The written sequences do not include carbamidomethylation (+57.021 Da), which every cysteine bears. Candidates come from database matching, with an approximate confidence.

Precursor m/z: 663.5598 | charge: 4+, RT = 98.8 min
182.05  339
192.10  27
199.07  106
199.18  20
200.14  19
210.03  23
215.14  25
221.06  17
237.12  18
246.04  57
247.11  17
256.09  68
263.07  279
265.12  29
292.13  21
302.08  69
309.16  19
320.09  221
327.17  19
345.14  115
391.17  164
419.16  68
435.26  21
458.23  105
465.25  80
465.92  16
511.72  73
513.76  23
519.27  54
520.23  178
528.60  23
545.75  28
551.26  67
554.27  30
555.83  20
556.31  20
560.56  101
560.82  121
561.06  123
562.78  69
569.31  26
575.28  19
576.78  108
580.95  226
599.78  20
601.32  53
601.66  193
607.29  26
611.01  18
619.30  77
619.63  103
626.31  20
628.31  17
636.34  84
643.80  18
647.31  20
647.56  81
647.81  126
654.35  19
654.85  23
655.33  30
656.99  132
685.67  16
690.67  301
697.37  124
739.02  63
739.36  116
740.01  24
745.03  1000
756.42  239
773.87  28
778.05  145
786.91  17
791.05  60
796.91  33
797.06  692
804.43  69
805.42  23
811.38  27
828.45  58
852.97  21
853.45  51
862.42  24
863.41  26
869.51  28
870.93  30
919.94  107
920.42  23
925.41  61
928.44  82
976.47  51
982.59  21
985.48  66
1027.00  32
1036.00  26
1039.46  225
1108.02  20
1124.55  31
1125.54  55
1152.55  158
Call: DM(ox)GVYTLDMTDENYRRTQATVR
Est. probability: 90%
Competing matches: nothing close
PTMs: oxidation on M2
Formula: C109H175N33O40S2
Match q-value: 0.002
Protein: Cell adhesion molecule CEACAM1 (Ceacam1, P31809)
Taxon: Mus musculus
Measured neutral mass: 2650.210 Da
Order not fixed by the main ion series: D1-M2, M9-D11, E12-T17, Q18-R22
Peak labels:
| m/z | ion |
|---|---|
| 745.03 | y18(3+) |
| 797.06 | y20(3+) |
| 690.67 | y17(3+) |
| 263.07 | b2 |
| 580.95 | y14(3+) |
| 1039.46 | b17(2+) |
| 320.09 | b3 |
| 391.17 | a4 |
| 778.05 | y19(3+) |
| 656.99 | y16(3+) |
| 647.81 | prec-CH4SO(4+) isotope |
| 697.37 | y11(2+) |
| 199.07 | b2-CH4SO |
| 619.63 | y15(3+) isotope |
| 928.44 | y15(2+) |
| 647.56 | prec-CH4SO(4+) |
| 465.25 | y11(3+) |
| 619.30 | y15(3+) |
| 302.08 | b3-H2O |
| 419.16 | b4 |
| 256.09 | b3-CH4SO |
| 976.47 | y16-NH3(2+) |
| 1027.00 | y17-NH3(2+) |
| 870.93 | y14(2+) |
| 265.12 | YT internal |
| 215.14 | TL internal |
| 862.42 | y14-NH3(2+) |
| 237.12 | YT-CO internal |
| 247.11 | YT-H2O internal |

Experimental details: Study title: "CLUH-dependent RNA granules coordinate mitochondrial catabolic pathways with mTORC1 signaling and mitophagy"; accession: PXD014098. The biological material was derived from Mus musculus. Experimental condition: material: primary hepatocytes; genotype: liver-specific Cluh knockout. Peptides were generated by digestion with trypsin. The fragmentation method was HCD, and the measurements were made on Q Exactive.